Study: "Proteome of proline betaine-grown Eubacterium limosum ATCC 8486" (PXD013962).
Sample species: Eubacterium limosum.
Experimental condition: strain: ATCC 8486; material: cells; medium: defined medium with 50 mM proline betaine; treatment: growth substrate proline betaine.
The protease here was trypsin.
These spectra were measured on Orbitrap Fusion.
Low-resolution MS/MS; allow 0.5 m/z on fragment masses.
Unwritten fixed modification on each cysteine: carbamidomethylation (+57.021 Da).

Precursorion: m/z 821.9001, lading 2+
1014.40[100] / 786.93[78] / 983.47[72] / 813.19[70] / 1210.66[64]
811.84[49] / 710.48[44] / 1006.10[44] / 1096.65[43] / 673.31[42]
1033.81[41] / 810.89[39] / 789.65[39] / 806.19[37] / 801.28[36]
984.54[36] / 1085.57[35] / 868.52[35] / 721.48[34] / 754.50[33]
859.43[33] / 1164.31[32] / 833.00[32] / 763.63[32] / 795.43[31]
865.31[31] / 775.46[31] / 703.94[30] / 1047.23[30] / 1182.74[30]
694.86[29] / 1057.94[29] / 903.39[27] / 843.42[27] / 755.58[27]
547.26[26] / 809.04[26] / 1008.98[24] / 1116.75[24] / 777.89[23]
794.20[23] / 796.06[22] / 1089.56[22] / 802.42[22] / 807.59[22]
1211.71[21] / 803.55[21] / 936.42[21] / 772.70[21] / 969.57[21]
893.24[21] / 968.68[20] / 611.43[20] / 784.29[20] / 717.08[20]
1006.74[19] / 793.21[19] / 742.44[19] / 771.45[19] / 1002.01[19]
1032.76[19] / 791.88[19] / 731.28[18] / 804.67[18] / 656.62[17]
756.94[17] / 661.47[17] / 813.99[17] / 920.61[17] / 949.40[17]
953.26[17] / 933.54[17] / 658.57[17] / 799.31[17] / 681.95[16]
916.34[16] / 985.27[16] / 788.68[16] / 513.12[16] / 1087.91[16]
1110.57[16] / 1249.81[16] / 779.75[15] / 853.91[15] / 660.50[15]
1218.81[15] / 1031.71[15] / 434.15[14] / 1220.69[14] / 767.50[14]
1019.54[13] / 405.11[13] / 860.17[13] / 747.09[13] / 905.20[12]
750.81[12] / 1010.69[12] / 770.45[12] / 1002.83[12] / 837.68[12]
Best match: DFGINIDGTVSVDYK
Estimated probability: 0.99
Chemical formula: C73H111N17O26; Calculated mass: 1641.7886 Da; Cleavages seen: 6 of 14; Protein: Dihydrolipoyl dehydrogenase (lpdA, A0AAC9QSL9); Residues: 64-78; Protein's organism: Eubacterium limosum; Precursor neutral mass: 1641.786 Da; Order not shown by the fragments: D1-I4, G8-T9, S11-K15
Interpreted peaks: 547.26: b5, 611.43: y5, 660.50: b6, 710.48: y6, 775.46: b7, 813.19: precursor-H2O++, 868.52: y8, 933.54: b9, 983.47: y9, 984.54: y9 13C, 1096.65: y10, 1210.66: y11, 1211.71: y11 13C